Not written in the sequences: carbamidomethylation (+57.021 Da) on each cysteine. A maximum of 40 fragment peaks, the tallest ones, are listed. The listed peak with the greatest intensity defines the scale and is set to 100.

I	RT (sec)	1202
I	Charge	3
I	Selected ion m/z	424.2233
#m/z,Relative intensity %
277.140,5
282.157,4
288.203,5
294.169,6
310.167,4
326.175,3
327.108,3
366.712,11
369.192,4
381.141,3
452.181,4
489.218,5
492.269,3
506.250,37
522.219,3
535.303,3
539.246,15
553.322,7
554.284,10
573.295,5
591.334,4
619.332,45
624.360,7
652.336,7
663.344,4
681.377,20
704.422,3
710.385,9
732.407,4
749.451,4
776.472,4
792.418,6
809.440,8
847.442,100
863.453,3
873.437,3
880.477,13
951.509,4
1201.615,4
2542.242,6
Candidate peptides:
1) HRPDLLDYNK, near certain, 99%
PTMs: none; Calculated monoisotopic mass: 1269.6466 Da; Bond coverage: 5 of 9; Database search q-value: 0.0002
Labelled peaks: b2-17 at 277.140, b2 at 294.169, b5^2+ at 310.167, b6^2+ at 366.712, b4-17 at 489.218, b4 at 506.250, y4-17 at 522.219, y4 at 539.246, PDLLD internal at 554.284, a5 at 591.334, b5 at 619.332, y5 at 652.336, a6 at 704.422, b6 at 732.407, b7 at 847.442

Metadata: Organism: Adineta vaga. Sample conditions: material: whole animal soluble protein extract. Protease for the digest: trypsin. Instrument of acquisition: timsTOF Pro.